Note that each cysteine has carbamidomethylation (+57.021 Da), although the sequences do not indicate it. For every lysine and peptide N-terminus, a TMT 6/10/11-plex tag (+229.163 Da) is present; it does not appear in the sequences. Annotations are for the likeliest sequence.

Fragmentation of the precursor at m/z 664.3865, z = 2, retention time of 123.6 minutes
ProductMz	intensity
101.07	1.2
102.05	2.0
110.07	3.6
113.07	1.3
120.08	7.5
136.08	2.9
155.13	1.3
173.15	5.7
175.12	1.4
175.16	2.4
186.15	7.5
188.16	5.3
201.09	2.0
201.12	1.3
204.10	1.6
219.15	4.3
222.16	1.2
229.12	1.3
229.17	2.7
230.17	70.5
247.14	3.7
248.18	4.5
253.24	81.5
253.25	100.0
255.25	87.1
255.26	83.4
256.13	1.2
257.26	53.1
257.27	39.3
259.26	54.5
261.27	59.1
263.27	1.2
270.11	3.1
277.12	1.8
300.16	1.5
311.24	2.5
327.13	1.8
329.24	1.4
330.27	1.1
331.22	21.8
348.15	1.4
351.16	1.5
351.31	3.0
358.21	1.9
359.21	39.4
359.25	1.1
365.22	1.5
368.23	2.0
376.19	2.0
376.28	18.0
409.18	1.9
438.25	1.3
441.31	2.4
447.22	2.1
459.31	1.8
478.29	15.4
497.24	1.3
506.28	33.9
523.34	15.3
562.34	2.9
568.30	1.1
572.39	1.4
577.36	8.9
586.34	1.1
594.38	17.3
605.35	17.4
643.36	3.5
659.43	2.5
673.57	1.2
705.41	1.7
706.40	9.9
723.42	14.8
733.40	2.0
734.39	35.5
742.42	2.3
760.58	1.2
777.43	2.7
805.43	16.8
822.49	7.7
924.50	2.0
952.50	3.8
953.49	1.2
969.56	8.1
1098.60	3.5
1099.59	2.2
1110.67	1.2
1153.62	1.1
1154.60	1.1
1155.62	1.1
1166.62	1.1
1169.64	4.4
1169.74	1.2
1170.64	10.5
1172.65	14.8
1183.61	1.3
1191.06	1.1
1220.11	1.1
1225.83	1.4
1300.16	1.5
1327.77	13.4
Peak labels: 376.28 -> y1, 523.34 -> y2, 594.38 -> y3, 723.42 -> y4, 822.49 -> y5, 969.56 -> y6, 359.21 -> b1, 506.28 -> b2, 605.35 -> b3, 734.39 -> b4, 805.43 -> b5, 952.50 -> b6, 359.25 -> y1-17, 705.41 -> y4-18, 706.40 -> y4-17, 331.22 -> a1, 478.29 -> a2, 577.36 -> a3, 1327.77 -> precursor, 300.16 -> int. VEA, 376.19 -> int. FVE, 447.22 -> int. FVEA, 102.05 -> immonium E, 120.08 -> immonium F, 230.17 -> whole tag
Candidate sequences:
1. EFVEAFK 0.99
Modifications: only the fixed ones; Formula: C58[13C]8H100N10[15N]2O16; Precursor error: -0.4 ppm; Intensity explained: 35%; Observed mass: 1326.758 Da

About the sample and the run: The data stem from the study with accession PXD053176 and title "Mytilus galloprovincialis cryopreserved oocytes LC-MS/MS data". Source organism: Mytilus galloprovincialis. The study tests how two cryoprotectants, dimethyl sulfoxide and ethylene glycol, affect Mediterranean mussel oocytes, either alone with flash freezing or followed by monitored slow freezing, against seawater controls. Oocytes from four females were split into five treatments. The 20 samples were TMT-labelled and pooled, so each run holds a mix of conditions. Sample conditions: material: oocytes; multiplexed conditions: seawater control, DMSO 1.5 M, ethylene glycol 1.5 M, each cryoprotectant with flash freezing or monitored slow freezing; fraction: 4. Cleaved with trypsin. The mass spectrometer was LTQ Orbitrap Elite.